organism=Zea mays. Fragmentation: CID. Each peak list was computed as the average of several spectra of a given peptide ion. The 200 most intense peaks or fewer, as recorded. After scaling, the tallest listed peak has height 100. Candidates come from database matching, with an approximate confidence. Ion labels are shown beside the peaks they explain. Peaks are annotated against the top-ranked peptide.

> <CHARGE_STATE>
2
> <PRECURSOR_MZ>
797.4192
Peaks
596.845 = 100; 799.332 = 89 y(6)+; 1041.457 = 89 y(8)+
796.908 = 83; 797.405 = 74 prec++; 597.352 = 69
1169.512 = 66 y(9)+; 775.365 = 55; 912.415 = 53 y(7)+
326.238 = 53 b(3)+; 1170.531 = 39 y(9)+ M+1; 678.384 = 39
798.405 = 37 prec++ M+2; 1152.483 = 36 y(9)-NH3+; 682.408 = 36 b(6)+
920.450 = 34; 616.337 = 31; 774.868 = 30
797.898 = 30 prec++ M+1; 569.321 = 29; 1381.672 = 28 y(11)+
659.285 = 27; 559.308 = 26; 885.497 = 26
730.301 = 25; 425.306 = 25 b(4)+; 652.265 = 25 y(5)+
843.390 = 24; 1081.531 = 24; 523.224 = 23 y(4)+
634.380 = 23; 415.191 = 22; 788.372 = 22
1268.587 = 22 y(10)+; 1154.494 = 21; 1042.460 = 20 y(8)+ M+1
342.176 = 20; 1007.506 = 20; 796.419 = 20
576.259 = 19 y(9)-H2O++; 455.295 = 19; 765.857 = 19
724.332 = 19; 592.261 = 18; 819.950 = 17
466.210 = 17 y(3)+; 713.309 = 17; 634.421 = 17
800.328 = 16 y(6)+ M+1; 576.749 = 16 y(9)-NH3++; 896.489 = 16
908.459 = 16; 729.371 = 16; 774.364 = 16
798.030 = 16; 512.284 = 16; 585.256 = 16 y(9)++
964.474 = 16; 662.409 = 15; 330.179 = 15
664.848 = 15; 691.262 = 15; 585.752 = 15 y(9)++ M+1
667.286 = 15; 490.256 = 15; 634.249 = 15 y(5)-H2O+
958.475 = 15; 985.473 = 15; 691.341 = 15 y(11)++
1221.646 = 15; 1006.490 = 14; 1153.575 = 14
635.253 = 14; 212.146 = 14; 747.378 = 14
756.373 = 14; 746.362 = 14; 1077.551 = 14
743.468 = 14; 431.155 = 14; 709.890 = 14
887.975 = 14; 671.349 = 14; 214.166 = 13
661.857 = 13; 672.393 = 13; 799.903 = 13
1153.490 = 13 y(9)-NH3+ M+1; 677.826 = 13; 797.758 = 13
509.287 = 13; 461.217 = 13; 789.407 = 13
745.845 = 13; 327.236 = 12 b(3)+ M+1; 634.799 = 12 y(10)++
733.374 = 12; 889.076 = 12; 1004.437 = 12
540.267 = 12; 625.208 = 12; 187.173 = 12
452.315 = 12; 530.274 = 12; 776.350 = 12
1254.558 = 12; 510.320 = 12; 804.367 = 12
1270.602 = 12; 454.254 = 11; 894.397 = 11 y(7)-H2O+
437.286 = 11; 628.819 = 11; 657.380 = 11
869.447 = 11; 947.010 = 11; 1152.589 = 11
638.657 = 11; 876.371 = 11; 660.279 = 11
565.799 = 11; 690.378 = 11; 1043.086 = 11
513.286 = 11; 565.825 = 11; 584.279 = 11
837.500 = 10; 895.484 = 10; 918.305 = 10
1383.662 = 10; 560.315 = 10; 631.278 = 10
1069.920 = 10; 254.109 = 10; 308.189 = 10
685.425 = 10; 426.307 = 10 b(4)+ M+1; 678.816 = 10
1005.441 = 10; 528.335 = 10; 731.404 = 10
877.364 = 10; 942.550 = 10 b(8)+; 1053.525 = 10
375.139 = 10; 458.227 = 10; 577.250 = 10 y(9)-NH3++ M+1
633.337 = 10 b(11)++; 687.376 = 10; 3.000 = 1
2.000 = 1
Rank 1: IVLVQELFEGHYF
Estimated probability: 99%
Mods: none; Formula: C78H112N16O20; Monoisotopic mass: 1592.8239 Da; Order taken from the database: I1-V2, Y12-F13